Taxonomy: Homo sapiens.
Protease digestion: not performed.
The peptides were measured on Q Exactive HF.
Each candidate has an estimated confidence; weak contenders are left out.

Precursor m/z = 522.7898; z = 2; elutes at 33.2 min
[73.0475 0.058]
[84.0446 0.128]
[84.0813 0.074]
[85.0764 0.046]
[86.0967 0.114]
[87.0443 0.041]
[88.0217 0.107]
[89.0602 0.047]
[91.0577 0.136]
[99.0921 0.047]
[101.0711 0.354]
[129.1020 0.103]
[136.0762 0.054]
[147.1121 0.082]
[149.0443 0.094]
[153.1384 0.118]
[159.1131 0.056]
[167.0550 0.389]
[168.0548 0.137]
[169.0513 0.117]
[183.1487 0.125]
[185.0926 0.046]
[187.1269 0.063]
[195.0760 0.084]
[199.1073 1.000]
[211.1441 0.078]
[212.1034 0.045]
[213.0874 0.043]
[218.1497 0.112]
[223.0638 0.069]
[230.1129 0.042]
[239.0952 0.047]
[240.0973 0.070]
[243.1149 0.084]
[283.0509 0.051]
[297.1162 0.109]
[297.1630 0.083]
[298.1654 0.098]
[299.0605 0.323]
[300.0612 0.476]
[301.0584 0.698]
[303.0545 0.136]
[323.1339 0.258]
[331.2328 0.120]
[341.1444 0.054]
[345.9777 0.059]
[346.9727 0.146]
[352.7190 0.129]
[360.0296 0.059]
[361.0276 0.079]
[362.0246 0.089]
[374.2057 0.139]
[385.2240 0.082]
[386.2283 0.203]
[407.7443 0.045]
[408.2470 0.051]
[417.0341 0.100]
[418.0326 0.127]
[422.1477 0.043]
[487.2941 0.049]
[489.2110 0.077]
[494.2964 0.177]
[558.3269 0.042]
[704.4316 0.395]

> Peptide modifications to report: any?
Yes, the following: cyclisation to pyroglutamate on the N-terminus.

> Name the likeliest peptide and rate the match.
(-17.03)-QTQPIYLAK
Estimated probability: 0.99

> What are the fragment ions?
704.4316 y(6); 101.0711 imm. Q; 323.1339 b(3)-H2O; 494.2964 y(4); 374.2057 internal PIY; 352.7190 y(6)^2+; 84.0446 a(1); 331.2328 y(3); 86.0967 imm. L/I; 218.1497 y(2); 129.1020 y(1)-H2O; 195.0760 b(2)-H2O; 147.1121 y(1); 84.0813 imm. K-NH3; 136.0762 imm. Y; 341.1444 b(3); 185.0926 a(2); 213.0874 b(2); 558.3269 internal PIYLA